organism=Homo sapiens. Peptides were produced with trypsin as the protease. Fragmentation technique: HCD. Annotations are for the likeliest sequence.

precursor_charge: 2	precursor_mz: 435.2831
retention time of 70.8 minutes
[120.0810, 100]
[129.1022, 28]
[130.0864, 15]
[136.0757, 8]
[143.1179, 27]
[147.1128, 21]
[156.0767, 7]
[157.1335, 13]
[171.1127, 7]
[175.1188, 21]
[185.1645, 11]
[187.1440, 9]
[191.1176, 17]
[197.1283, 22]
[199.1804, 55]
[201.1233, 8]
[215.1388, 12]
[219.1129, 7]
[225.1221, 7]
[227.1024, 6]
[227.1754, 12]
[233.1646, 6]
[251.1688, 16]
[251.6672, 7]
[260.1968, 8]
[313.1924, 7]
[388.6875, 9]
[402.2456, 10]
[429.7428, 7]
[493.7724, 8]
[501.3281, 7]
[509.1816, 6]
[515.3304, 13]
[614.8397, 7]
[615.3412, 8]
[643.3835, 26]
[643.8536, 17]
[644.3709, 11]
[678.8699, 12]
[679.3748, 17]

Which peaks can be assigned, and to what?
175.1188 is y1 +R, 402.2456 is y4 +AGV, 515.3304 is y5 +L, 643.3835 is y6 +Q, 227.1754 is b2 +LL, 199.1804 is a2

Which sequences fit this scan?
LLQLAGVR
Match confidence: 95%
Competing matches: n/a

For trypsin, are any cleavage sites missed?
None.

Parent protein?
Autophagy-related protein 2 homolog A (ATG2A, Q2TAZ0), residues 226 to 233.